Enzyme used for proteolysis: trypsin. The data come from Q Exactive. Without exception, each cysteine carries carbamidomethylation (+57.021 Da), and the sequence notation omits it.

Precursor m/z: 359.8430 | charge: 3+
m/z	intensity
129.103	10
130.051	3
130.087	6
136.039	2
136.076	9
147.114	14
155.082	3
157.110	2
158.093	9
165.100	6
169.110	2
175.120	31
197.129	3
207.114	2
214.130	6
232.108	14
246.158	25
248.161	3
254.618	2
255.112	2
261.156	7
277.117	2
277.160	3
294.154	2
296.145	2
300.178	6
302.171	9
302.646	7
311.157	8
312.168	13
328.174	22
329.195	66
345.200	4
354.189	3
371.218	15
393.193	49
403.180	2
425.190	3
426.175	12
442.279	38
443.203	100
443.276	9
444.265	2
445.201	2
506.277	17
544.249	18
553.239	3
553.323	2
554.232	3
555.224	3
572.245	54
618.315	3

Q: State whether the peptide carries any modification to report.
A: Yes. Modification entry: oxidation on M7.

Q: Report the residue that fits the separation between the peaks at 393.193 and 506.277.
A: gap=113.084; residue=leucine or isoleucine (L/I); residue mass=113.084

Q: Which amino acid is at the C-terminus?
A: Arginine (R).

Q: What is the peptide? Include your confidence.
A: RGNDEIM[Oxidation]AR, probability 99%

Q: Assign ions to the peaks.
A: 157.11 = y1-H2O; 158.09 = y1-NH3; 175.12 = y1; 214.13 = b2; 246.16 = y2; 300.18 = a3; 328.17 = b3; 329.20 = y3-CH4SO; 393.19 = y3; 425.19 = b4-H2O; 426.18 = b4-NH3; 442.28 = y4-CH4SO; 443.20 = b4; 506.28 = y4; 544.25 = a5; 554.23 = b5-H2O; 555.22 = b5-NH3; 572.25 = b5